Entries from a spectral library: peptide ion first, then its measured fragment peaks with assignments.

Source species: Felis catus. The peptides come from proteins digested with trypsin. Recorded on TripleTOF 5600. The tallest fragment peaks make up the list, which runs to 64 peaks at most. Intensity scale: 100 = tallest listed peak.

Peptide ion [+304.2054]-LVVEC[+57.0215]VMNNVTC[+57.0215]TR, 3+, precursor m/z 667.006
1094.540, 4
1094.497, 5 y9
1006.405, 4
1004.604, 4
1004.570, 8 b6
995.450, 34 y8
995.419, 11
978.441, 6
978.417, 9 y8-NH3
978.396, 6
905.508, 28 b5
877.513, 9 a5
875.374, 4
865.382, 5
864.422, 18
864.396, 29 y7
847.381, 6 y7-NH3
847.351, 5
814.518, 13
814.487, 26
750.360, 23 y6
746.492, 5
746.460, 4
745.477, 34 b4
733.330, 7 y6-NH3
636.319, 18 y5
636.294, 5
616.432, 54 b3
537.244, 39 y4
520.217, 4 y4-NH3
517.362, 100 b2
516.366, 6
489.370, 13 a2
436.198, 11 y3
419.174, 7 y3-NH3
418.294, 92 b1
417.292, 6
397.155, 4
390.293, 9
360.138, 6
328.163, 4 internal NNV
305.212, 12 tag ion
304.226, 5
298.140, 10
290.081, 5 internal EC[+57.0215]
276.168, 7 y2
262.085, 7 internal TC[+57.0215]
259.140, 7 y2-NH3
246.090, 6 internal MN
232.111, 7
229.117, 5 internal VE
229.092, 10 internal NN
219.192, 3
212.065, 5
201.183, 4
199.071, 4
175.118, 13 y1
158.093, 5 y1-NH3
145.104, 6
143.105, 6
141.096, 5
133.043, 14 imm C(cam)
129.065, 4
104.052, 5 imm M
Match confidence: 0.99

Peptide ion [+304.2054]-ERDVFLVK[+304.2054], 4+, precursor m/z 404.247
1064.603, 12 b6
1036.621, 7
952.529, 11
951.560, 10
951.507, 10 b5
923.538, 31
923.516, 45
885.563, 10
804.445, 27 b4
804.442, 36
803.474, 21
803.434, 6
801.468, 7
787.417, 10 b4-NH3
780.438, 7
779.405, 7
776.451, 21 a4
705.399, 16
705.381, 100 b3
689.352, 12
688.384, 9
688.354, 7 b3-NH3
633.393, 10
586.314, 7
550.393, 10 y2
518.808, 12
476.261, 31 b5 2+
475.760, 6
462.284, 7
451.319, 59 y1
440.281, 9
434.260, 12 b1
434.238, 12
412.224, 7
388.728, 8
362.232, 9
317.207, 11
317.175, 10
305.212, 27 tag ion
305.202, 7
288.202, 6
221.201, 8
221.188, 8
219.197, 18
205.191, 27
203.184, 19
202.107, 14
201.186, 67
188.153, 11
175.121, 8
172.129, 6
163.105, 11
162.104, 6
158.093, 7
149.118, 9
145.113, 8
145.099, 8
143.112, 9
143.092, 7
141.096, 6
139.088, 9
136.078, 8
129.105, 12
110.073, 9
Match confidence: 0.99

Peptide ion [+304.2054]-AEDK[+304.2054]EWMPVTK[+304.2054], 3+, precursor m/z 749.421
1498.774, 22 b7
1451.826, 16
1367.770, 26
1339.727, 43
1194.609, 16
1194.559, 14
1153.654, 17
1146.528, 10
1119.565, 10
1095.608, 12
1063.549, 11
1063.523, 22
1039.564, 11
1035.572, 11
1035.537, 16
963.479, 20
961.459, 10
959.466, 12
879.520, 10 y5
877.461, 27
877.431, 20
859.465, 9
859.438, 13
849.464, 10
730.459, 9
684.370, 16 b6 2+
684.349, 11
670.389, 18
651.450, 10
637.349, 18
620.314, 53 b3
620.286, 11
619.359, 10
591.331, 40 b5 2+
552.366, 39 y2
552.341, 8
548.327, 9
522.320, 9
505.293, 27 b2
451.335, 9
451.310, 35 y1
444.276, 11
376.245, 51 b1
317.174, 14
305.210, 28 tag ion
223.205, 12
223.196, 11
221.193, 22
219.193, 50
205.191, 45
203.183, 47
201.183, 100
197.129, 12
169.134, 14
163.112, 12
149.116, 17
147.111, 16
145.107, 22
145.096, 11
143.109, 19
143.099, 15
141.093, 12
139.087, 15
130.067, 11
Match confidence: 0.99